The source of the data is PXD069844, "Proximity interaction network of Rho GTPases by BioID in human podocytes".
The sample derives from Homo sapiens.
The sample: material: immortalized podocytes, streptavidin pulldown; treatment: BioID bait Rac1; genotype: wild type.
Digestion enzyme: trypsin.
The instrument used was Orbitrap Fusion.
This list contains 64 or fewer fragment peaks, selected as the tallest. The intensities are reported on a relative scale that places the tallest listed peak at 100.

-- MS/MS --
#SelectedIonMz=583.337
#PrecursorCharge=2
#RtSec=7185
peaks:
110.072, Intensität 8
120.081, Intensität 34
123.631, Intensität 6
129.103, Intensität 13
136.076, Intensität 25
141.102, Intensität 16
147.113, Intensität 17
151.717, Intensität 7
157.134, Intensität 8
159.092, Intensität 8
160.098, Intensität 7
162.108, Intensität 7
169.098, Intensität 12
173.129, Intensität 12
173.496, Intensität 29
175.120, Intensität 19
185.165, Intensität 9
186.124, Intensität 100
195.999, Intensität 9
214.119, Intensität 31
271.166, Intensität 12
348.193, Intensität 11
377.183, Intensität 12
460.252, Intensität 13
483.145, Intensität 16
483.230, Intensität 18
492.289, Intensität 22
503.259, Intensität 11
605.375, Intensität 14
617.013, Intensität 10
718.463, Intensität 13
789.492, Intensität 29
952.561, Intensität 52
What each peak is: 129.10 y(1)-H2O, 136.08 immonium Y, 147.11 y(1), 186.12 a(2), 214.12 b(2), 348.19 YAI internal, 377.18 b(3), 492.29 y(4), 605.38 y(5), 718.46 y(6), 789.49 y(7), 952.56 y(8)
First choice: NVYAIIMLTK
Estimated confidence: 99%
Modified residues: none | Calculated mass: 1164.6577 Da | Bond coverage: 6 of 9 | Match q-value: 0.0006 | Protein's organism: Homo sapiens | Observed mass: 1164.659 Da | Residues the ladder does not order: N1-V2, M7-T9